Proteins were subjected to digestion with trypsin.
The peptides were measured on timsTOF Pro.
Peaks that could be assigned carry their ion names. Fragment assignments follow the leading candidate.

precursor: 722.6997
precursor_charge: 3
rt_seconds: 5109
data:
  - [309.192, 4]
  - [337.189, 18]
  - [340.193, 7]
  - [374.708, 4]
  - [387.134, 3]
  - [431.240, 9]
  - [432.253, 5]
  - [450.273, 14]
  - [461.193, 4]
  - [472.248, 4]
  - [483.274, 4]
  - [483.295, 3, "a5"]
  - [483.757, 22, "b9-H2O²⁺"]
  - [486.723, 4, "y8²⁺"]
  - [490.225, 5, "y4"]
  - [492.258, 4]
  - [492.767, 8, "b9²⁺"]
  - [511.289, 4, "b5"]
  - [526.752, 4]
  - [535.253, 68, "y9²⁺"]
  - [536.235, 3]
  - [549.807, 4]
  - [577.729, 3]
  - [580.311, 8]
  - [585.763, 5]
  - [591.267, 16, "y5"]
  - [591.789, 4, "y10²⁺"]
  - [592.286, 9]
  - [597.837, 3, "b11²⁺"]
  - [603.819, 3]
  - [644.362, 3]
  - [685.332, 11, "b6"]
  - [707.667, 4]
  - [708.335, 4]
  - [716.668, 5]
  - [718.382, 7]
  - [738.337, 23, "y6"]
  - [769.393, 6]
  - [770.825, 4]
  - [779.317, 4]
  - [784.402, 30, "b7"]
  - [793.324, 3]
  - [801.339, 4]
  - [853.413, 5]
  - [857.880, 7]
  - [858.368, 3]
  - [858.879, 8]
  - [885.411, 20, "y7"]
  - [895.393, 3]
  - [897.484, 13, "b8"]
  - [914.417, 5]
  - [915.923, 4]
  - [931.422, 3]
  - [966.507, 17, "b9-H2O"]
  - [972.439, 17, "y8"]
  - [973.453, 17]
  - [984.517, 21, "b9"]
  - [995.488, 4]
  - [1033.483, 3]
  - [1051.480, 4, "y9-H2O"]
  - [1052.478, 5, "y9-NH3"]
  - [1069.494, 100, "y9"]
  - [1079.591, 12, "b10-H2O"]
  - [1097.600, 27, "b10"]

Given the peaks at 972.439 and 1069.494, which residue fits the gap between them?
The spacing comes out at 97.055. That corresponds to proline (P), residue mass 97.053.

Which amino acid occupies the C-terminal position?
Arginine, written R.

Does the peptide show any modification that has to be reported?
Yes. Modification list: propionamide on C6.

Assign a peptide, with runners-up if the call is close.
KPVADC(+71.04)VISIPSFFTDAER, almost certain, 99%

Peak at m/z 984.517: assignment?
The m/z 984.517 peak is b9, meaning the first 9 residues (KPVADCVIS), charge 1+.

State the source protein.
Heat shock 70 kDa protein 4L (HSPA4L, O95757), residues 135 to 153.

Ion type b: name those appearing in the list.
b5, b6, b7, b8, b9, b10 and b11.